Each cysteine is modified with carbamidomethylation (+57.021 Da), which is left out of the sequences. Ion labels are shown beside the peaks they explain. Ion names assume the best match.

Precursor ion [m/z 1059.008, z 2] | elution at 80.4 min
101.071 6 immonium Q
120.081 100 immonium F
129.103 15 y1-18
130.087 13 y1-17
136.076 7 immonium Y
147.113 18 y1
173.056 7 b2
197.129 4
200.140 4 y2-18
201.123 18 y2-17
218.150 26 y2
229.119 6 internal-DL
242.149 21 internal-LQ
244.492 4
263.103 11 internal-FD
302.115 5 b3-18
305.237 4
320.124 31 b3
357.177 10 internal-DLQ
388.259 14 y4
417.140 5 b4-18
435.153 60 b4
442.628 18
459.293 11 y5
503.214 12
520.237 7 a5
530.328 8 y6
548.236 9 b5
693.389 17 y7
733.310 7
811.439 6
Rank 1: DGFDLQLFNNMEYAAAVAK
Probability: 0.99
Other candidates: none close
PTMs: none
Elemental formula: C95H141N23O30S
Theoretical neutral mass: 2115.9935 Da
Share of listed intensity explained: 89%
Protein: Alpha-1,4 glucan phosphorylase (glgP, A0A0B7H314)
Position in protein: 237-255

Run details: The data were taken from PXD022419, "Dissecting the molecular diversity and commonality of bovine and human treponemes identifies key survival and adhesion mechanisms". Experimental condition: material: cell pellet. The digestion used trypsin. Source instrument: Q Exactive.